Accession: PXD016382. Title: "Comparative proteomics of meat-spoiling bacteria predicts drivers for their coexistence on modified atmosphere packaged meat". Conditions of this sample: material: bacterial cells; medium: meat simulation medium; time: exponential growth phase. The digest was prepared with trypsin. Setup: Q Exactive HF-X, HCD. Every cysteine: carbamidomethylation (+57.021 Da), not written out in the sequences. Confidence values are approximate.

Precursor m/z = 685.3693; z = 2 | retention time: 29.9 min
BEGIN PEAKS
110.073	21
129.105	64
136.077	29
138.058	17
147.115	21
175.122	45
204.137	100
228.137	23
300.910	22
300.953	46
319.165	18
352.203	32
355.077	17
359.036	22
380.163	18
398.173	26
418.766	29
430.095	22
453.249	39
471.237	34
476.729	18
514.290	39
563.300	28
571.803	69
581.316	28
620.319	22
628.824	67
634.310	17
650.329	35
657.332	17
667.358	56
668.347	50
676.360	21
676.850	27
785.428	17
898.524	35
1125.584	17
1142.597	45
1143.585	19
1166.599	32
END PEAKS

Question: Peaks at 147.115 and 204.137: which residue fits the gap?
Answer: Measured gap 57.022 versus residue mass 57.021: a match to glycine (G).

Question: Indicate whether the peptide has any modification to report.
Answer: Yes, the peptide has deamidation on N3.

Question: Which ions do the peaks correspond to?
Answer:
- y1 +K, 147.115
- y2 +G, 204.137
- y3 +D, 319.165
- y8, 898.524
- y9^2 +E, 514.290
- y10 +N[+0.9840], 1142.597
- y10^2, 571.803
- y11^2 +N, 628.824
- b2 +LN, 228.137
- b10, 1166.599
- y1-18, 129.105
- precursor-18^2, 676.360
- precursor-17^2, 676.850

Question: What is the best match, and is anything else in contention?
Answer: LNN[+0.9840]ELNRPVDGK
P(correct): 98%
Competing matches: none found

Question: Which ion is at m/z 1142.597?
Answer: It is y10 at m/z 1142.597: the last 10 residues (NELNRPVDGK), charge 1+.